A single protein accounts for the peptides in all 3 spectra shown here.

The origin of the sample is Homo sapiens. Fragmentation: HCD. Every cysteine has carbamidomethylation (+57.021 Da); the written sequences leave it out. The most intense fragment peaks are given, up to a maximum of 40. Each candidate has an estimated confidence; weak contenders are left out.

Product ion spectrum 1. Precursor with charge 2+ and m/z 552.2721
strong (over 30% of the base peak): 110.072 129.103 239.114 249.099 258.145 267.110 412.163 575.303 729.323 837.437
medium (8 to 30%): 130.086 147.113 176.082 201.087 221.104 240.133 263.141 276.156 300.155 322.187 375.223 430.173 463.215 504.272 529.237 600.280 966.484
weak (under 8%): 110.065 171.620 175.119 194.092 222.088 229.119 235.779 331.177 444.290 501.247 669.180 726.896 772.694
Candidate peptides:
1. HEYVAEVEK (99%)
Assigned peaks:
110.072  H immonium
729.323  b6
267.110  b2
129.103  y1-H2O
837.437  y7
412.163  b3-H2O
249.099  b2-H2O
239.114  a2
258.145  y2-H2O
575.303  y5
130.086  y1-NH3
375.223  y3
147.113  y1
966.484  y8
300.155  internal VAE
600.280  b5
430.173  b3
263.141  internal YV
201.087  internal AE
504.272  y4
529.237  b4
276.156  y2
501.247  a4
229.119  internal EV

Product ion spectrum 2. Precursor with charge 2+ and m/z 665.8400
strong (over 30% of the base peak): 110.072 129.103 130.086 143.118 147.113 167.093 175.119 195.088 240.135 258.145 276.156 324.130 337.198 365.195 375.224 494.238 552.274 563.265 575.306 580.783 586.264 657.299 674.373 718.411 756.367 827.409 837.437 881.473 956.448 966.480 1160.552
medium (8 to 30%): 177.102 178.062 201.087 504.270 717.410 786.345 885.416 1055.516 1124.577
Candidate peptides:
1. AVGHEYVAEVEK (90%)
Assigned peaks:
966.480  y8
837.437  y7
195.088  internal GH
258.145  y2-H2O
129.103  y1-H2O
956.448  b9
575.306  y5
657.299  b6
375.224  y3
147.113  y1
167.093  internal GH-CO
276.156  y2
143.118  a2
110.072  H immonium
580.783  y10++
552.274  y9++
337.198  a4
756.367  b7
494.238  b5
130.086  y1-NH3
324.130  internal GHE
674.373  y6
1160.552  y10
365.195  b4
827.409  b8
201.087  internal AE
1055.516  b10
504.270  y4

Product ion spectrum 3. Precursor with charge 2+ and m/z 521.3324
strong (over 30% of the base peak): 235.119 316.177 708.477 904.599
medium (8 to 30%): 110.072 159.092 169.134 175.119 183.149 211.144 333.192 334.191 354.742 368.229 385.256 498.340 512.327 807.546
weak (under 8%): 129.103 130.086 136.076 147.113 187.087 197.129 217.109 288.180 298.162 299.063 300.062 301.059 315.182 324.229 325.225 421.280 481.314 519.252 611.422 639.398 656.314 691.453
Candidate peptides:
1. HPVPLLPIR (99%)
Assigned peaks:
708.477  y6
316.177  b3-H2O
904.599  y8
235.119  b2
110.072  H immonium
512.327  parent-H2O++
807.546  y7
169.134  internal PV-CO
354.742  y6++
368.229  y3-NH3
175.119  y1
211.144  internal PL
498.340  y4
385.256  y3
183.149  internal PL-CO
334.191  b3
611.422  y5
197.129  internal PV
324.229  internal PLL
639.398  b6-H2O
691.453  y6-NH3
481.314  y4-NH3
421.280  internal PLLP
217.109  b2-H2O

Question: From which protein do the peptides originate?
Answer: Hematopoietic lineage cell-specific protein (HCLS1, P14317).

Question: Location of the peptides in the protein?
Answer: AVGHEYVAEVEK (98-109), HEYVAEVEK (101-109), HPVPLLPIR (323-331).

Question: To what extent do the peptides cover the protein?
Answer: A total of 21 of 486 residues (4%).